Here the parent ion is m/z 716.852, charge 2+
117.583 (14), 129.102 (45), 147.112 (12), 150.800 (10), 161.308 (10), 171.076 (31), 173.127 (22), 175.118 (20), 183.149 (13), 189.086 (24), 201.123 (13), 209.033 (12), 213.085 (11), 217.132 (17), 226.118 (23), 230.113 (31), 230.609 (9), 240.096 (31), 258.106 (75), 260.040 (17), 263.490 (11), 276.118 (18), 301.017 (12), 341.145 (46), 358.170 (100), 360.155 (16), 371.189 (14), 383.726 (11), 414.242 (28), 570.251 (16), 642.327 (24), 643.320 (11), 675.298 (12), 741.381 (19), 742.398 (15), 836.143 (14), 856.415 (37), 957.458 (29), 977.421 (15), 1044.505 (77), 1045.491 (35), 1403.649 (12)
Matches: {"TSSISTDVNNPAAR": "confident"}
Molecular formula: C57H97N19O24
Monoisotopic mass: 1431.6954 Da
Matched intensity: 37%
Protein's organism: Nitrospira moscoviensis
Precursor neutral mass: 1431.689 Da
Fragment ions: 171.08 -> b2-H2O; 175.12 -> y1; 189.09 -> b2; 258.11 -> b3-H2O; 276.12 -> b3; 371.19 -> b4-H2O; 414.24 -> y4; 642.33 -> y6; 856.42 -> y8; 957.46 -> y9; 1044.51 -> y10

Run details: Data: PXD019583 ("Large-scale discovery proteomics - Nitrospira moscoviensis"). This sample is of Nitrospira moscoviensis origin. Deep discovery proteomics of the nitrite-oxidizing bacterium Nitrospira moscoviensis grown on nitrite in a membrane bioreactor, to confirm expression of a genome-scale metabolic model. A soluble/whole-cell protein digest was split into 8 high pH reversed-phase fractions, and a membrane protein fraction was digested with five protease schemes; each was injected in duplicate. Recorded for this sample: run type: fraction series; strain: M-1; genome: NZ_CP011801.1; material: cells; medium: NOB mineral salts medium with nitrite; setting: membrane bioreactor, steady state; extract: soluble protein fraction, high pH reversed-phase fractionated; fraction: high pH fraction 2. Enzyme: trypsin. Spectrometer: Q Exactive.